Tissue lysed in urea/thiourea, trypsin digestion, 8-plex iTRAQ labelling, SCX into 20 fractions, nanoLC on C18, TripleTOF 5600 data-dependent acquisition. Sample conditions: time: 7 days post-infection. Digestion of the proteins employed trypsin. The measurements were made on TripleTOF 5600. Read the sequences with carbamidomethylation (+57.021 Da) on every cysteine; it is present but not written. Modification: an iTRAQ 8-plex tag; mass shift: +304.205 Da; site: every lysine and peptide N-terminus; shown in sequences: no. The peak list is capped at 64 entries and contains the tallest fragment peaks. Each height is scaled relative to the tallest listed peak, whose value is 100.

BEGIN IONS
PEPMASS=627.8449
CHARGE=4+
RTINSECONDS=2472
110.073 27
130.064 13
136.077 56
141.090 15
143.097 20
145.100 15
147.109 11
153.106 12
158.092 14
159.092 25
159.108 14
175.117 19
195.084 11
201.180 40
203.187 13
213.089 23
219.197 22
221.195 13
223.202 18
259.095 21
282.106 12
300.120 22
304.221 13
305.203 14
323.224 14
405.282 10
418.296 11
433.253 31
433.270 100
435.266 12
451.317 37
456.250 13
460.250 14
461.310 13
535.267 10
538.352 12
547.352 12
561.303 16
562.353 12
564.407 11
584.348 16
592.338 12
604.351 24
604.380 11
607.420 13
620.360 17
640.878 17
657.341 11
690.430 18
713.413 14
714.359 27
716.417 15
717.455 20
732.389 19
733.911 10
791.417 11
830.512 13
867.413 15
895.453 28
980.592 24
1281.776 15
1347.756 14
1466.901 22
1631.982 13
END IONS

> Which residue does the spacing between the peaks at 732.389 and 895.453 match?
Gap 163.064: tyrosine (Y), residue mass 163.063.

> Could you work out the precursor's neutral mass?
Computed: 2507.350 Da. Method: (m/z − 1.00728) × 4.

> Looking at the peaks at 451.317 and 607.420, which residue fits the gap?
Gap 156.103: arginine (R), residue mass 156.101.

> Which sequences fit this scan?
QPDSYFSVLNAFIDRK (0.99)

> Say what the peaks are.
y1 451.317
y2 607.420
y7²⁺ 584.348
y8²⁺ 640.878
y9²⁺ 690.430
b1 433.270
b4 732.389
b5 895.453
b4-H2O 714.359
a1 405.282
internal PDS 300.120
imm. Y 136.077